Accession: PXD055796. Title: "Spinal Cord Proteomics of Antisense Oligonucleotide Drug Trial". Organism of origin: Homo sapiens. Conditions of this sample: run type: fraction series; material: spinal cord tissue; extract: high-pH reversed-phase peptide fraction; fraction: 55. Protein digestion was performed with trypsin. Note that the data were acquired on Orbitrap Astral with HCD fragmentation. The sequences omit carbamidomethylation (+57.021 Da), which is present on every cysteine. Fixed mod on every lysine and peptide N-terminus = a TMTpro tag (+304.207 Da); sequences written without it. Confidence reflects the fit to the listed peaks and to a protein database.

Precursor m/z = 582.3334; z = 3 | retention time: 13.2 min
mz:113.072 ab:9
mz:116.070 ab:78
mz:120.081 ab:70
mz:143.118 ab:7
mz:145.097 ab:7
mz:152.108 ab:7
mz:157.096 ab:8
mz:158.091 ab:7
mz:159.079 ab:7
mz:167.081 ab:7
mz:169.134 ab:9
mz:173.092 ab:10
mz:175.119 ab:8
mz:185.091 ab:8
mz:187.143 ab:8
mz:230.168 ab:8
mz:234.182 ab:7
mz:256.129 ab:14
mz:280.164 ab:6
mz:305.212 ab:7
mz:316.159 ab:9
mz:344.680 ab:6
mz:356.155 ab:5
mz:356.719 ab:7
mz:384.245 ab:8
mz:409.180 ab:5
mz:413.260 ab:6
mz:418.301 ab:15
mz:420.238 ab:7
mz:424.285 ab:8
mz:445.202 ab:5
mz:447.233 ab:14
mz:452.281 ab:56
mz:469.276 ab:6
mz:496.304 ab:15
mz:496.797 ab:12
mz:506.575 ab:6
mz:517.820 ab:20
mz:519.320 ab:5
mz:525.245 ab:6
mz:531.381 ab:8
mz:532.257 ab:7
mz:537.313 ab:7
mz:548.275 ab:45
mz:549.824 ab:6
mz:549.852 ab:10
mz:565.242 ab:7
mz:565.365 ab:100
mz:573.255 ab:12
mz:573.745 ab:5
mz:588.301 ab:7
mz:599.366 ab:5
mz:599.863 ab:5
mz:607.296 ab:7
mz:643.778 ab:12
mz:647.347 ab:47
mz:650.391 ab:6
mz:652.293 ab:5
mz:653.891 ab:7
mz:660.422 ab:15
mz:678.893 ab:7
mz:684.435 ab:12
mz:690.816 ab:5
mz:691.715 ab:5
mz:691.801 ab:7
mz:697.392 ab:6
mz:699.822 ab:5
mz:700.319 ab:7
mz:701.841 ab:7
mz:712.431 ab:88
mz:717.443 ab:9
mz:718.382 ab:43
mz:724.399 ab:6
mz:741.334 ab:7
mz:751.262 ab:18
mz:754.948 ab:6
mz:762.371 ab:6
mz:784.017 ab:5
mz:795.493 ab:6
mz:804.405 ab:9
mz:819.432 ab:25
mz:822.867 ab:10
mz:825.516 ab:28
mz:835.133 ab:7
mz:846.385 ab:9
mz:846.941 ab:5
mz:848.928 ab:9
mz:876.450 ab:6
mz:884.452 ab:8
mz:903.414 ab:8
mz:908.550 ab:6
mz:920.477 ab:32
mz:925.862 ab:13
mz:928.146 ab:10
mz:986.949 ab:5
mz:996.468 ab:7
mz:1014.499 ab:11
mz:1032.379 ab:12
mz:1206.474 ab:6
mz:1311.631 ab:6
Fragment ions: 175.12 = y1 +R, 447.23 = y4 +NSA, 548.28 = y5 +T, 647.35 = y6 +V, 718.38 = y7 +A, 819.43 = y8 +T, 920.48 = y9 +T, 452.28 = b1 +F, 565.37 = b2 +I, 712.43 = b3 +F, 825.52 = b4 +L, 158.09 = y1-NH3, 316.16 = y3-NH3, 908.55 = b5-H2O, 424.29 = a1, 684.44 = a3, 145.10 = int(TA-CO), 173.09 = int(TA), 120.08 = F immonium, 305.21 = whole tag
Assignment: FIFLTTAVTNSAR
Certainty: secure, 99%
Mods: only the fixed ones | Precursor error: -3.5 ppm | Share of listed intensity explained: 47% | Cleavages seen: 10 of 12 | Source protein: Vacuolar protein sorting-associated protein 33B (VPS33B, Q9H267) | Residues: 595-607